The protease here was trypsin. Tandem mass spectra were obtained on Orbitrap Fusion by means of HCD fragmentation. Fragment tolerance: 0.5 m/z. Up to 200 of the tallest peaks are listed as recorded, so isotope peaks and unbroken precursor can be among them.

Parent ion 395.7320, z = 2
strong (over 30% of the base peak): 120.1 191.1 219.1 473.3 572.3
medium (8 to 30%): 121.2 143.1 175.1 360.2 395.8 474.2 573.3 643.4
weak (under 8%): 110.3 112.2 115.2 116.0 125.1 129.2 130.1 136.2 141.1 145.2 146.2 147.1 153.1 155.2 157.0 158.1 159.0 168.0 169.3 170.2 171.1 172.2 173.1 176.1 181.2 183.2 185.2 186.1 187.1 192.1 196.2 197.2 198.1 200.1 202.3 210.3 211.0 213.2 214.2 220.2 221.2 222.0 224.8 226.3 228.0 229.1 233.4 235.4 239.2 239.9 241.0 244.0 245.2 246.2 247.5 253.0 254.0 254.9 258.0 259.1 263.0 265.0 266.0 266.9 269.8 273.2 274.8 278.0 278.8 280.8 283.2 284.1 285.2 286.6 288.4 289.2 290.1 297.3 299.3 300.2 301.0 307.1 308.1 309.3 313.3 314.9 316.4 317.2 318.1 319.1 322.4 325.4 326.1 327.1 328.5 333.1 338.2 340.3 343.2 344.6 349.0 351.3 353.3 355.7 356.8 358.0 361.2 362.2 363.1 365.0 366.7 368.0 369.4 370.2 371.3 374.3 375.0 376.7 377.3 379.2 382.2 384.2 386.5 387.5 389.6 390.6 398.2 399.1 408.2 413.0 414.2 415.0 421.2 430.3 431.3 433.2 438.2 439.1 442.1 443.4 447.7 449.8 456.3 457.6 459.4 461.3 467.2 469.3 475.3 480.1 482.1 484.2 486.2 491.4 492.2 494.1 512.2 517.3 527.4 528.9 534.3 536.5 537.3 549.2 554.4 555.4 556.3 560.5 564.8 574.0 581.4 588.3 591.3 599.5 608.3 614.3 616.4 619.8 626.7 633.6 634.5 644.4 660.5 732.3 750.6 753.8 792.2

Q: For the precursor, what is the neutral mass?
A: M = (m/z − 1.00728) × 2 = 789.449 Da.

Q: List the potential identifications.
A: {"FAVLNAR": "99%"}

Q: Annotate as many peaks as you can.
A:
158.1: y1-17
175.1: y1
191.1: a2
219.1: b2
229.1: y2-17
246.2: y2
290.1: a3
318.1: b3
343.2: y3-17
360.2: y3
361.2: y3+i
456.3: y4-17
473.3: y4
474.2: y4+i
555.4: y5-17
556.3: y5-17+i
572.3: y5
573.3: y5+i
643.4: y6
644.4: y6+i

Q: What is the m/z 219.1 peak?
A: The peak at m/z 219.1 is assigned to b2, which represents the first 2 residues (FA), charge 1+.

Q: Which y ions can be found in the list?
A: y1, y2, y3, y4, y5 and y6.

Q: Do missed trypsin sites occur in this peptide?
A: No.

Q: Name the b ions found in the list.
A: b2 and b3.